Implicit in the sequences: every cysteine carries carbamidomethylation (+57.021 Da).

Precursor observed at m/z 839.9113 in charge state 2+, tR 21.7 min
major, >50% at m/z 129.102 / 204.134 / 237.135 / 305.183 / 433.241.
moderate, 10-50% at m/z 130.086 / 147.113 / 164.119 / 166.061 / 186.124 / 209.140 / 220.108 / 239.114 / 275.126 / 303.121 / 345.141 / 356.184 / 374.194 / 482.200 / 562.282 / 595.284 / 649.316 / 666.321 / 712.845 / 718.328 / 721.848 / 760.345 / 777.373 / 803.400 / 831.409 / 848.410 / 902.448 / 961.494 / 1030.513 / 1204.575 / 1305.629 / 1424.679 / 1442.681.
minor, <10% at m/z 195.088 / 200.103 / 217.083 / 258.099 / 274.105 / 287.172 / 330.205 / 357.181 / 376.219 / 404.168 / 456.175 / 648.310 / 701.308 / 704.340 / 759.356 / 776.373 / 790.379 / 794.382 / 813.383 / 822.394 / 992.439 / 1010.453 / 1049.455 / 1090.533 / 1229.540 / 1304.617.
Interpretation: VHHTNEIAQSEGATGK (0.99)
Mods: none
Chemical formula: C69H111N23O26
Theoretical neutral mass: 1677.8071 Da
Precursor mass error: +0.6 ppm
Intensity explained: 82%
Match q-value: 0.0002
Protein match: Cysteine--tRNA ligase (cysS, Q73RJ6)
Organism: Treponema denticola
Measured neutral mass: 1677.808 Da
Order not shown by the fragments: none
Interpreted peaks: 147.113 = y1 | 204.134 = y2 | 305.183 = y3 | 376.219 = y4 | 433.241 = y5 | 562.282 = y6 | 649.316 = y7 | 777.373 = y8 | 848.410 = y9 | 961.494 = y10 | 1090.533 = y11 | 1204.575 = y12 | 1305.629 = y13 | 1442.681 = y14 | 721.848 = y14++ | 790.379 = y15++ | 237.135 = b2 | 374.194 = b3 | 718.328 = b6 | 831.409 = b7 | 902.448 = b8 | 1030.513 = b9 | 129.102 = y1-H2O | 130.086 = y1-NH3 | 186.124 = y2-H2O | 287.172 = y3-H2O | 759.356 = y8-H2O | 760.345 = y8-NH3 | 1424.679 = y14-H2O | 712.845 = y14-H2O++ | 356.184 = b3-H2O | 701.308 = b6-NH3 | 209.140 = a2 | 200.103 = int. AQ | 217.083 = int. SE | 239.114 = int. HT | 274.105 = int. SEG | 275.126 = int. HH | 345.141 = int. TNE | 482.200 = int. HTNE

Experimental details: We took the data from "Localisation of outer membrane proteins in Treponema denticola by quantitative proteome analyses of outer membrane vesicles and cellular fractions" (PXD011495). The analysed material came from Treponema denticola ATCC 35405. The sample: strain: ATCC 35405. Digestion protease: trypsin. Mass spectrometer: Q Exactive.